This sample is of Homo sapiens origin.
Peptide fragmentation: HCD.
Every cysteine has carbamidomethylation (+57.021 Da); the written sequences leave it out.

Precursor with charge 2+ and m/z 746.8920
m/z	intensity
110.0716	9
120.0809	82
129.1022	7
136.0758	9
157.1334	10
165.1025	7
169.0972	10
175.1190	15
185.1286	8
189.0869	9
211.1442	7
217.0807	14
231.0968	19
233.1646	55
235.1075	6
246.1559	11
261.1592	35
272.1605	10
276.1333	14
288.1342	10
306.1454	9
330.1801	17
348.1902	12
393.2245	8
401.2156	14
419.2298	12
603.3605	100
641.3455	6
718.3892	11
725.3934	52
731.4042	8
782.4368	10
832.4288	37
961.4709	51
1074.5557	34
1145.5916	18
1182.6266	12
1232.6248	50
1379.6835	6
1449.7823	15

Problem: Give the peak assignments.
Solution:
mz,ion
120.0809,immonium F
157.1334,internal-AL-CO
175.1190,y1
185.1286,internal-AL
211.1442,internal-PL
233.1646,a2
235.1075,internal-FS
246.1559,y2
261.1592,b2
272.1605,internal-SAL
288.1342,internal-FSA-H2O
306.1454,internal-FSA
330.1801,b3-H2O
348.1902,b3
393.2245,y3
401.2156,b4-H2O
419.2298,b4
603.3605,y5
718.3892,y6
832.4288,y7
961.4709,y8
1074.5557,y9
1145.5916,y10
1232.6248,y11
1379.6835,y12

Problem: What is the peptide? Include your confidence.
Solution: IFSALENDPLFAR
Chance of being right: 99%
Lower-ranked matches: nothing close

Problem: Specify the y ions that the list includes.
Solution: y1, y2, y3, y5, y6, y7, y8, y9, y10, y11 and y12.

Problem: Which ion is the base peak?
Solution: m/z 603.3605, ion y5, the last 5 residues (PLFAR), charge 1+.

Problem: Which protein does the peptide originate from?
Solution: Peroxisomal acyl-coenzyme A oxidase 3 (ACOX3, O15254), residues 51 to 63.

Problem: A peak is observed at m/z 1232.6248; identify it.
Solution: m/z 1232.6248 corresponds to y11, i.e. the last 11 residues (SALENDPLFAR), charge 1+.